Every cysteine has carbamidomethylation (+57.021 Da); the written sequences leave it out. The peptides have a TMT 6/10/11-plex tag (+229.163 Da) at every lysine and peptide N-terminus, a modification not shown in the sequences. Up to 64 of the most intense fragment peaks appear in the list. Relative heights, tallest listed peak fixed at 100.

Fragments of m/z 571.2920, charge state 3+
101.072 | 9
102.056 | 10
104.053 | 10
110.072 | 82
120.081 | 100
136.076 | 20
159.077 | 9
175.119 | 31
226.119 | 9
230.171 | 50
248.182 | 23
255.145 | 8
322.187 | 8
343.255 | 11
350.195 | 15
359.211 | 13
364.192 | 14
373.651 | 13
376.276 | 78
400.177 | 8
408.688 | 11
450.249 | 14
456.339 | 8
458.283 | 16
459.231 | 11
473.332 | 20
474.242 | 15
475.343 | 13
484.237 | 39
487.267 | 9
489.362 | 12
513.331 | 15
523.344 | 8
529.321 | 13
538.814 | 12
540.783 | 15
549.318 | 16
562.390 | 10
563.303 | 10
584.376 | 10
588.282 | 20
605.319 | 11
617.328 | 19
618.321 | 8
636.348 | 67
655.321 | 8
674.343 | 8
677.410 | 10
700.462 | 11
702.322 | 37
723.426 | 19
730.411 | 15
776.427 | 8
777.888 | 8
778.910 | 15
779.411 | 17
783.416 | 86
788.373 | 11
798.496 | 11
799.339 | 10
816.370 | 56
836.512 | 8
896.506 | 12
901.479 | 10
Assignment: EDNNNLFSVQFR [99%]
PTMs: only the fixed ones
Chemical formula: C72[13C]4H115N20[15N]O24
Calculated mass: 1710.8528 Da
Matched intensity: 44%
Backbone bonds with an ion: 11 of 11
Taxon: Rattus norvegicus
Interpreted peaks:
  101.072 imm. Q
  102.056 imm. E
  120.081 imm. F
  175.119 y1
  230.171 tag ion
  322.187 y2
  359.211 b1
  450.249 y3
  474.242 b2
  549.318 y4
  588.282 b3
  636.348 y5
  702.322 b4
  783.416 y6
  788.373 a5
  799.339 b5-NH3
  816.370 b5
  896.506 y7

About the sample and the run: Material from Rattus norvegicus was analysed. Sample details: material: adenohypophysis; multiplexed conditions: negative control and GnRH (gonadorelin) treated. Peptides were produced with trypsin as the protease. Instrument used: Q Exactive HF. Fragmentation used: HCD.